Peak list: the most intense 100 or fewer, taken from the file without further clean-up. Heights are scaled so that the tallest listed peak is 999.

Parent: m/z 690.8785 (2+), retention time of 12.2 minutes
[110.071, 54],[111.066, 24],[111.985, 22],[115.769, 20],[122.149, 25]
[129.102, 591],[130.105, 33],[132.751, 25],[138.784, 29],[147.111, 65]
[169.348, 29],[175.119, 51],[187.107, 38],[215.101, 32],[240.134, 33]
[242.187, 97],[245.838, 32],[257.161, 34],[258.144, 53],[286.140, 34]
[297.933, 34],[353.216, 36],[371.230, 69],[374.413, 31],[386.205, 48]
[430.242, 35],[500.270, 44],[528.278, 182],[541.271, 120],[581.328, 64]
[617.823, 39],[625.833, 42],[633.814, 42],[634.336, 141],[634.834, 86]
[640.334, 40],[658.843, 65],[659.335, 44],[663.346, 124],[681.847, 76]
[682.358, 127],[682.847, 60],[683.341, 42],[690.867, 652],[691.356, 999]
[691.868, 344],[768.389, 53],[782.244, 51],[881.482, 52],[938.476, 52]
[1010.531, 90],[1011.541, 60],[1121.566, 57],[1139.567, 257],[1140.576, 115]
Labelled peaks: 147.111 [y1 +K], 541.271 [y4 +HEQ], 640.334 [y5 +V], 768.389 [y6 +Q], 881.482 [y7 +L], 1010.531 [y8 +E], 1139.567 [y9 +E], 634.336 [y10++ +K], 242.187 [b2 +LK], 371.230 [b3 +E], 500.270 [b4 +E], 617.823 [b10++], 129.102 [y1-H2O], 257.161 [y2-H2O], 258.144 [y2-NH3], 386.205 [y3-H2O], 1121.566 [y9-H2O], 625.833 [y10-NH3++], 353.216 [b3-H2O], 682.358 [parent-NH3++], 110.071 [immonium H], 130.105 [y1-H2O iso1], 634.834 [y10++ iso1], 1011.541 [y8 iso1], 1140.576 [y9 iso1]
Proposed peptide: LKEELQVHEQK (confident, 99%)
PTMs: none; Calculated monoisotopic mass: 1379.7409 Da; Bonds covered: 8 of 10; Protein match: Nesprin-2 (SYNE2, Q8WXH0); Protein positions: 1682-1692; Species: Homo sapiens; Observed mass: 1379.742 Da

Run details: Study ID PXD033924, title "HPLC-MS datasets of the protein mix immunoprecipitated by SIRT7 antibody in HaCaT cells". Organism(s): Homo sapiens. Sample conditions: strain: HaCaT; material: keratinocyte cell lysate; medium: DMEM with 10% fetal bovine serum. For digestion, trypsin was used. Acquired on Orbitrap Fusion with HCD.